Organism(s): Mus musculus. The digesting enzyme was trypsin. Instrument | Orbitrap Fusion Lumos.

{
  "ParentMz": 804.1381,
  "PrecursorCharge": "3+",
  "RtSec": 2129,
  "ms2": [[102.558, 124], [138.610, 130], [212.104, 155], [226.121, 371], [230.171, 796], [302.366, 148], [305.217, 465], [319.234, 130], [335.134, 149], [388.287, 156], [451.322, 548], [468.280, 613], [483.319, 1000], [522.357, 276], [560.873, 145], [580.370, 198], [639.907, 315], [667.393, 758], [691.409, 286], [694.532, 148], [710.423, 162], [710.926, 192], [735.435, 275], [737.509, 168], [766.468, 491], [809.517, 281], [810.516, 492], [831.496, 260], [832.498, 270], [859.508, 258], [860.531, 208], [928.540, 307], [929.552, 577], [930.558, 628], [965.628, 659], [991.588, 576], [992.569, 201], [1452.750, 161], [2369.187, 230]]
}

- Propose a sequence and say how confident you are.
  * (+304.21)-K(+304.21)LDPGWNPQVSEK(+304.21) - secure

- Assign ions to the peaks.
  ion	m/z
y1	451.322
y2	580.370
y3	667.393
y4	766.468
y6	991.588
b1	737.509
b3	965.628
b3^2	483.319
b7^2	710.423
whole tag	305.217
b7^2 isotope	710.926